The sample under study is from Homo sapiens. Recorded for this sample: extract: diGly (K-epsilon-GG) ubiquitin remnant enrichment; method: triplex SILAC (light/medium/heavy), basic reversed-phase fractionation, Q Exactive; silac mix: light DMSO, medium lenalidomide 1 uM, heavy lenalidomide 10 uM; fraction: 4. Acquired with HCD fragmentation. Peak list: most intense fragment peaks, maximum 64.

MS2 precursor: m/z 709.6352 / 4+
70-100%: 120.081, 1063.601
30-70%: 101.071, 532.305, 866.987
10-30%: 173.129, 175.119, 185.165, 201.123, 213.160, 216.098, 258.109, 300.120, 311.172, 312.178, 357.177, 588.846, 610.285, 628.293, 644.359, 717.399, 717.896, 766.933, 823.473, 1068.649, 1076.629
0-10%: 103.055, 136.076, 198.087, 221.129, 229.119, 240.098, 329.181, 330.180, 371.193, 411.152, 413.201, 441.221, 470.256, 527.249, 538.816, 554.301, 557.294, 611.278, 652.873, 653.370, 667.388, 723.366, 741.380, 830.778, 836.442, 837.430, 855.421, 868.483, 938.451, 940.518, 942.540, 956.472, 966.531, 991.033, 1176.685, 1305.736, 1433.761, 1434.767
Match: ISQPSDINTFSLVEQ[+0.9840]LPGKLLEHRI, 0.90
Mods: deamidation on Q15; Elemental formula: C127H207N33O40; Precursor error: -2.2 ppm; Intensity explained: 47%; Protein: Phosphatidylinositol 4-phosphate 3-kinase C2 domain-containing subunit beta (PIK3C2B, O00750); Protein positions: 183-207; Measured neutral mass: 2834.512 Da; Order not shown by the fragments: I1-S2, P4-D6, E14-L20, E22-I25
Ion assignments: y4 = 554.301, y5 = 667.388, y12(2+) = 717.399, y13(2+) = 766.933, y14(2+) = 823.473, y15(2+) = 866.987, y16(2+) = 940.518, y22(3+) = 836.442, b2 = 201.123, b3 = 329.181, b6 = 628.293, b7 = 741.380, b8 = 855.421, b9 = 956.472, b3-H2O = 311.172, b6-H2O = 610.285, b6-NH3 = 611.278, b7-H2O = 723.366, b9-H2O = 938.451, a2 = 173.129, PSD internal = 300.120, PSDI internal = 413.201, imm(Q) = 101.071, imm(F) = 120.081, y12(2+)+i = 717.896